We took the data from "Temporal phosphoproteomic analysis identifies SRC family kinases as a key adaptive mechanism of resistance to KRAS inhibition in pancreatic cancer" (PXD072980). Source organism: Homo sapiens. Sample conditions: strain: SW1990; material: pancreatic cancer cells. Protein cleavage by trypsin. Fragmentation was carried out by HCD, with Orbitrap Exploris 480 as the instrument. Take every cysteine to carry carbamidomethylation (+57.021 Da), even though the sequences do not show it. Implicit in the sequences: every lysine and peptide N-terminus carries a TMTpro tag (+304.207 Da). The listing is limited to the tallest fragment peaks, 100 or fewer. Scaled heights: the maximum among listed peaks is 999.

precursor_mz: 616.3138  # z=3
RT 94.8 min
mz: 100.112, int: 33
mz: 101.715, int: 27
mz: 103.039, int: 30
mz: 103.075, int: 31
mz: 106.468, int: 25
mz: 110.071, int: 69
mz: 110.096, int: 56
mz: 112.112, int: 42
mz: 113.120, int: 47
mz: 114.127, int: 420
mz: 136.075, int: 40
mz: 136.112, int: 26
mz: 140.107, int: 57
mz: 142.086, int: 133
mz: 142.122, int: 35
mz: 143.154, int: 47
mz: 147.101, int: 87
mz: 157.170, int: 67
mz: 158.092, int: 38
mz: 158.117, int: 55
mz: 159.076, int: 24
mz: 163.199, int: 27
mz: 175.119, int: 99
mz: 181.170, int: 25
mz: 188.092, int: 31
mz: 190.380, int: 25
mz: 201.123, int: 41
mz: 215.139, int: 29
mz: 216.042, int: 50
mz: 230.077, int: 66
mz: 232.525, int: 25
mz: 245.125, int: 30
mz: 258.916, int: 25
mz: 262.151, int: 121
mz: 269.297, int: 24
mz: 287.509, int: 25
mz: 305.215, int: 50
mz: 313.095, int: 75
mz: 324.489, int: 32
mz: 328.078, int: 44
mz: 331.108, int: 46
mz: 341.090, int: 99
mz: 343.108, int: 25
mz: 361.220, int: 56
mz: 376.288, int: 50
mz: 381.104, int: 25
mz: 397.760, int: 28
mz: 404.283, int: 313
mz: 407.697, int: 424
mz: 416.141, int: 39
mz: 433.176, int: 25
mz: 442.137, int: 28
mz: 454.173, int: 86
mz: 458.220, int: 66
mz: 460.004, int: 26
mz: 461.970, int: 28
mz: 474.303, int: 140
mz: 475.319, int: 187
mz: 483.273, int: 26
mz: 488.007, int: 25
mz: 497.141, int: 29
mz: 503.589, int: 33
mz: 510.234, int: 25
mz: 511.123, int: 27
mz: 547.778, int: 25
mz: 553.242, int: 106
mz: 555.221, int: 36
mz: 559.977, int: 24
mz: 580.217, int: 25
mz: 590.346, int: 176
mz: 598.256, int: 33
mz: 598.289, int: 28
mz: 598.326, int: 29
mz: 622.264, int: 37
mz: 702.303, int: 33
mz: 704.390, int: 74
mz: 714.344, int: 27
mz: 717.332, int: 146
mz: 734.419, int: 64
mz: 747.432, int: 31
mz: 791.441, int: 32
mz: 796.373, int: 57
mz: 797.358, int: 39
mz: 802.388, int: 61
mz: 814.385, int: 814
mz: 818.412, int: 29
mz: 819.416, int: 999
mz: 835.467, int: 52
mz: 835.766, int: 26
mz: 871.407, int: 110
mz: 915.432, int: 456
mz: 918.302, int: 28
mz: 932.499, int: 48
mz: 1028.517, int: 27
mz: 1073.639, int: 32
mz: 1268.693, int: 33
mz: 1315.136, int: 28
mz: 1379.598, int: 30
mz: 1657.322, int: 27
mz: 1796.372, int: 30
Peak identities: imm. Y 136.08, y1-NH3+ 158.09, y1+ 175.12, internal IT 215.14, imm. Y(ph) 216.04, internal DN 230.08, y2-NH3+ 245.13, y2+ 262.15, intact tag 305.22, internal PY[Phospho]-CO 313.10, internal PY[Phospho] 341.09, y3+ 361.22, a1+ 376.29, b1+ 404.28, y6++ 407.70, internal ADND 416.14, internal TPY[Phospho] 442.14, internal PY[Phospho]L 454.17, y7++ 458.22, y4+ 474.30, b2+ 475.32, internal PY[Phospho]LV 553.24, internal ITPY[Phospho] 555.22, b3+ 590.35, b4+ 704.39, y5+ 717.33, y6-H2O+ 796.37, y6-NH3+ 797.36, b5-NH3+ 802.39, y6+ 814.39, b5+ 819.42, y7+ 915.43, b6+ 932.50, y8+ 1028.52
Potential peptides:
#1 VADNDITPY[Phospho]LVSR | almost certain
Theoretical neutral mass: 1845.9198 Da
Bond coverage: 12 of 12
Protein's organism: Homo sapiens
Specificity: one end was not made by the enzyme
Order not fixed by the main ion series: none